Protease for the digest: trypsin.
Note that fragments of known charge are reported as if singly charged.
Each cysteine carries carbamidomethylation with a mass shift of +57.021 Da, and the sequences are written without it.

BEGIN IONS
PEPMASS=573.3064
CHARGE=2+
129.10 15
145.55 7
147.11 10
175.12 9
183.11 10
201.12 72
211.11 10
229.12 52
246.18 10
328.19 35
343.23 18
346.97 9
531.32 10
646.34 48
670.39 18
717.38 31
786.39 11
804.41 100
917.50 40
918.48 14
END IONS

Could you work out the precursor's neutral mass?
Taking the proton mass 1.00728 off the m/z and then multiplying by 2 gives 1144.598 Da.

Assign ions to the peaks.
129.10 [y1-H2O], 147.11 [y1], 201.12 [a2], 211.11 [b2-H2O], 229.12 [b2], 246.18 [y2], 343.23 [y3], 531.32 [y5], 646.34 [y6], 717.38 [y7], 786.39 [y8-H2O], 804.41 [y8], 917.50 [y9]

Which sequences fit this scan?
EVISAN[+0.9840]STPVK
P(correct): 0.98
Also possible: none close

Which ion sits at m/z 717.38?
For m/z 717.38, the assignment is y7: the last 7 residues (ANSTPVK), charge 1+.

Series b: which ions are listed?
b2.

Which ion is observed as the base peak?
m/z: 804.41 | Ion: y8 | Description: the last 8 residues (SANSTPVK), charge 1+